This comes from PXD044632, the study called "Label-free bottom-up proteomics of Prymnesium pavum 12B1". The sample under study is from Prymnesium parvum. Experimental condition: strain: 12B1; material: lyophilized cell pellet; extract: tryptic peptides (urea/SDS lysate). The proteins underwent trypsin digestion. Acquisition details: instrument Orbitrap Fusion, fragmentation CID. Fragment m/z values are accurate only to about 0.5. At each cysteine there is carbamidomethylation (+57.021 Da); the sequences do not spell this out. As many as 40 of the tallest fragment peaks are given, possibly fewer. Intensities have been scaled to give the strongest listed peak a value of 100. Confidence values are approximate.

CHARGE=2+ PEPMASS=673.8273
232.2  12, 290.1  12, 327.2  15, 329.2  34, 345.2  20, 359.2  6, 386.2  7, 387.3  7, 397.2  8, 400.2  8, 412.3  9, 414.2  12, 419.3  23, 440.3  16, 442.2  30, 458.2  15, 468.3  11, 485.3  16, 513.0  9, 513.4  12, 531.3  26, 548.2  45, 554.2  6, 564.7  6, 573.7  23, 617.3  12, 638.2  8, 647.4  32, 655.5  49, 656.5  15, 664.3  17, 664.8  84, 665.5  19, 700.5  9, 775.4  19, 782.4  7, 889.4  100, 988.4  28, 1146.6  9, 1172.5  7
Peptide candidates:
#1 LSGTVNQVEEDR (99%)
Elemental formula: C54H91N17O23
Error: -5.4 ppm
From protein: NAD(P)-binding domain-containing protein (AB1Y20_016548, A0AB34IA52)
Protein positions: 69-80
Ion assignments: {"290.1": "y(2)", "359.2": "b(4)", "419.3": "y(3)", "440.3": "b(5)-H2O", "458.2": "b(5)", "548.2": "y(4)", "554.2": "b(6)-H2O", "564.7": "y(10)-H2O^2", "573.7": "y(10)^2", "617.3": "y(11)^2", "647.4": "y(5)", "664.8": "parent-H2O^2", "700.5": "b(7)", "775.4": "y(6)", "782.4": "b(8)-NH3", "889.4": "y(7)", "988.4": "y(8)", "1146.6": "y(10)", "1172.5": "b(11)"}